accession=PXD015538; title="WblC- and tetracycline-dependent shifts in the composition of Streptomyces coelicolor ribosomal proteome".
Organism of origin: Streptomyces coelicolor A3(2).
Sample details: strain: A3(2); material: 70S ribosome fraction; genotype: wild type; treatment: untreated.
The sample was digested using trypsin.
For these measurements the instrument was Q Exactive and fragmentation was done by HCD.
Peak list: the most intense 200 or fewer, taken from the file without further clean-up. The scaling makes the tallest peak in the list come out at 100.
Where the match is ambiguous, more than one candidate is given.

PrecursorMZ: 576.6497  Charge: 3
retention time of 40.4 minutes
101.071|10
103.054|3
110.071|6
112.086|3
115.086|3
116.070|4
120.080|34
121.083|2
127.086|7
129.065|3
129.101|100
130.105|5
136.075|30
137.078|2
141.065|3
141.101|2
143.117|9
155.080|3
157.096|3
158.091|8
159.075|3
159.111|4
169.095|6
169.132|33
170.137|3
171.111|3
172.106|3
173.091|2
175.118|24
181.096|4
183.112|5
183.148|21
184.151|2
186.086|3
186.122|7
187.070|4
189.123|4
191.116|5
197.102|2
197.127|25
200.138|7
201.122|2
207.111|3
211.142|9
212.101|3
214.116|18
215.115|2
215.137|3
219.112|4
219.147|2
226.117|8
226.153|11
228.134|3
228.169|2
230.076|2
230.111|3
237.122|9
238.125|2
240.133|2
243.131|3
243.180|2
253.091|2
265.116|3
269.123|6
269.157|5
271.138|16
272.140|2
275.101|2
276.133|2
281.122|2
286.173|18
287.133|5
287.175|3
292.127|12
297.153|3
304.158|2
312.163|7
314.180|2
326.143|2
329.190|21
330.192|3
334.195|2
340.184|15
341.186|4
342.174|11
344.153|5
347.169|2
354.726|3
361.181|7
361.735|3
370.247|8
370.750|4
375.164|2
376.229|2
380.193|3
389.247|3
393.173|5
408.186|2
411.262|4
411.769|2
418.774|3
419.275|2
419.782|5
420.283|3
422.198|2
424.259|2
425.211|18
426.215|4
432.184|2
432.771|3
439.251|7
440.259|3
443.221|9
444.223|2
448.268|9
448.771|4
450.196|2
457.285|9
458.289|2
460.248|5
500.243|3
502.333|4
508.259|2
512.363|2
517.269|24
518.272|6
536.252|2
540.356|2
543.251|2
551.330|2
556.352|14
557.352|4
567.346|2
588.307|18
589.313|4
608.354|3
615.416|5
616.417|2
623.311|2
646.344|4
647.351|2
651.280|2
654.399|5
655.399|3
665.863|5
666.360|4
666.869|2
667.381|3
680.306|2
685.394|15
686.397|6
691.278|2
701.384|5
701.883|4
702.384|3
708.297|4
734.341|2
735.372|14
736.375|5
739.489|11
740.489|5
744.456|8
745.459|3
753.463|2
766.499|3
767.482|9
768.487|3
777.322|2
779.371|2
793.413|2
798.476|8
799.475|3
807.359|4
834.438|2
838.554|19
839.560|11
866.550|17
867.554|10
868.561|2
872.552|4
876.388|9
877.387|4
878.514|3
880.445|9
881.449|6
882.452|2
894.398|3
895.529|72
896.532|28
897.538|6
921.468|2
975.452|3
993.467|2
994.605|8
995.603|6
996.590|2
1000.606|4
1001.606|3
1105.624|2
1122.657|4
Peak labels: 175.12 (y1 +R), 329.19 (y3 +PG), 457.29 (y4 +K), 556.35 (y5 +V), 685.39 (y6 +E), 798.48 (y7 +I), 895.53 (y8 +P), 448.27 (y8^2), 994.61 (y9 +V), 1122.66 (y10 +Q), 157.10 (b1 +(+57.02)-V), 214.12 (b2 +G), 271.14 (b3 +G), 342.17 (b4 +A), 443.22 (b5 +T), 734.34 (b7 +YQ), 158.09 (y1-NH3), 215.12 (y2-NH3), 312.16 (y3-NH3), 440.26 (y4-NH3), 667.38 (y6-H2O), 334.20 (y6-H2O^2), 1105.62 (y10-NH3), 425.21 (b5-H2O), 129.10 (a1), 186.12 (a2), 314.18 (a4), 127.09 (int(PG-CO)), 129.07 (int(GA)), 155.08 (int(PG)), 169.13 (int(VP-CO)), 173.09 (int(AT)), 183.15 (int(PI-CO)), 186.09 (int(GGA)), 197.13 (int(VP)), 200.14 (int(QV-CO)), 211.14 (int(PI)), 212.10 (int(GAT-H2O)), 215.14 (int(IE-CO)), 226.15 (int(KP)), 228.13 (int(QV)), 228.17 (int(VK)), 230.11 (int(GAT)), 237.12 (int(TY-CO)), 243.13 (int(IE)), 265.12 (int(TY)), 287.13 (int(GGAT)), 292.13 (int(YQ)), 340.18 (int(PIE)), 375.16 (int(TYQ-H2O)), 393.17 (int(TYQ)), 439.25 (int(VPIE)), 567.35 (int(PIEVK)), 101.07 (imm Q), 112.09 (imm R-NH3), 136.08 (imm Y), 130.11 (a1+i), 137.08 (imm Y+i), 170.14 (int(VP-CO)+i), 184.15 (int(PI-CO)+i), 238.13 (int(TY-CO)+i), 272.14 (b3+i), 330.19 (y3+i), 341.19 (int(PIE)+i), 426.22 (b5-H2O+i), 444.22 (b5+i), 448.77 (y8^2+i), 458.29 (y4+i), 557.35 (y5+i), 686.40 (y6+i), 799.48 (y7+i), 896.53 (y8+i), 897.54 (y8+2i), 995.60 (y9+i)
Candidates, best first:
* (+57.02)-VGGATYQVPIEVKPGR, more likely than not